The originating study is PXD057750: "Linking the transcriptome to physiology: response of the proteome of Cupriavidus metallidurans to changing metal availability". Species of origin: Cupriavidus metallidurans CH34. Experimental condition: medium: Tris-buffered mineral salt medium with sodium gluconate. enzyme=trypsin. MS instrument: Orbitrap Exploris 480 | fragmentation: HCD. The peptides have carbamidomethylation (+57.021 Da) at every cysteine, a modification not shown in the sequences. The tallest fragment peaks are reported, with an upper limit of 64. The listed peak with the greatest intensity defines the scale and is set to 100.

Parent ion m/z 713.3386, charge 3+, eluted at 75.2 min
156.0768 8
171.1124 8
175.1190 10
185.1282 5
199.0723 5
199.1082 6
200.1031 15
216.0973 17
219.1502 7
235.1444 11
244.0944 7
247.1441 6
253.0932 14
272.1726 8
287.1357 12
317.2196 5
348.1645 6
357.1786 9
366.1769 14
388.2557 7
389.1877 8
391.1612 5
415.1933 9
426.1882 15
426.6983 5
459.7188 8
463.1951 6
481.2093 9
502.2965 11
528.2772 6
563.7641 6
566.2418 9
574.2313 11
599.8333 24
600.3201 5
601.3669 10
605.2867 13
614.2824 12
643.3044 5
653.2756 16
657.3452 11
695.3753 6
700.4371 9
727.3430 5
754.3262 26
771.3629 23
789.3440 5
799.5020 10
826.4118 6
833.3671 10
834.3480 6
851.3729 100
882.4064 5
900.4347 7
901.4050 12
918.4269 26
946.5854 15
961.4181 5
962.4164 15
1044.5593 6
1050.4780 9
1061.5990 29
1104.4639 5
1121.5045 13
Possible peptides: {"TNAQLDQFVAAQPTSCQMK": "confident, 99%"}
Modifications: only the fixed ones | Intensity explained: 59% | Backbone bonds with an ion: 13 of 18 | Species: Cupriavidus metallidurans | Measured neutral mass: 2136.994 Da | Stretches of unproven order: T1-N2, A11-Q12, C16-K19
Labelled peaks: 851.37 [y7] | 754.33 [y6] | 918.43 [b8] | 771.36 [b7] | 216.10 [b2] | 653.28 [y5] | 962.42 [y8-NH3] | 426.19 [y7^2+] | 200.10 [internal-AQ] | 1121.50 [y10] | 901.41 [b8-NH3] | 287.14 [b3] | 574.23 [internal-PTSCQ] | 833.37 [y7-H2O] | 566.24 [y4] | 481.21 [y8-H2O^2+] | 415.19 [b4] | 357.18 [internal-QLD] | 1050.48 [y9] | 171.11 [internal-VA] | 389.19 [y3-NH3] | 219.15 [internal-FV-CO] | 244.09 [internal-DQ] | 834.35 [y7-NH3] | 247.14 [internal-FV] | 199.11 [internal-PT] | 528.28 [b5] | 961.42 [y8-H2O] | 199.07 [b2-NH3] | 643.30 [b6] | 391.16 [internal-DQF]